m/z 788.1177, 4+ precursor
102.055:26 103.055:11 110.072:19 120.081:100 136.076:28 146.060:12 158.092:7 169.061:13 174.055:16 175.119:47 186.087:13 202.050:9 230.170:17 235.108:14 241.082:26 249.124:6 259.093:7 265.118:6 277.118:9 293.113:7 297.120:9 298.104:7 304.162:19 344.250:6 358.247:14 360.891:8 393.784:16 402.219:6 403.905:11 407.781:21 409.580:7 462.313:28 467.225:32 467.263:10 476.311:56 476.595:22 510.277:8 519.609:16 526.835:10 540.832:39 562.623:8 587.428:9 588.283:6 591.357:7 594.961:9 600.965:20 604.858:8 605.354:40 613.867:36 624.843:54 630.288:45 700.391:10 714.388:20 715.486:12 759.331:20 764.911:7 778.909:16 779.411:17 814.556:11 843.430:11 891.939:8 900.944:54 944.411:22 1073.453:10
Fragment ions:
102.055	immonium E
110.072	immonium H
120.081	immonium F
136.076	immonium Y
158.092	y1-NH3
175.119	y1
186.087	GQ internal
230.170	cleaved tag
241.082	EE-H2O internal
249.124	FE-CO internal
259.093	EE internal
265.118	EY-CO internal
277.118	FE internal
293.113	EY internal
304.162	y2
358.247	b2++
360.891	b5+++
403.905	b6+++
407.781	b3++
467.225	y3
476.311	b4++
476.595	b7+++
519.609	b8+++
540.832	b5++
562.623	b9+++
587.428	b1
600.965	b10+++
605.354	b6++
630.288	y4
714.388	b7++
715.486	b2
759.331	y5
778.909	b8++
779.411	b8++ M+1
814.556	b3
843.430	b9++
891.939	b10-H2O++
900.944	b10++
944.411	y7
1073.453	y8
Ranking: {"(tmt)-K(tmt)QVHEEW(diox)EEDFEEGQEYYER": "90%"}
Modifications: a TMT 6/10/11-plex tag on the N-terminus, a TMT 6/10/11-plex tag on K1 and dioxidation on W7 | Elemental formula: C133[13C]8H199N31[15N]2O49 | Monoisotopic mass: 3148.4303 Da | Precursor error: +3.6 ppm | Matched intensity: 73% | Bond coverage: 17 of 19 | Protein match: Titin (Ttn, A2ASS6) | Measured neutral mass: 3148.442 Da

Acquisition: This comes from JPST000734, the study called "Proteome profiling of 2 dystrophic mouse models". Sample species: Mus musculus. Experimental condition: strain: C57BL/6 background; material: tibialis anterior muscle; health: mixed: healthy and Duchenne muscular dystrophy models; time: 80 weeks of age; multiplexed genotypes: wild type, mdx, mdx52 (3 mice each); fraction: IEF fraction 33. Digestion: trypsin. Precursors were fragmented using HCD; instrument: Q Exactive.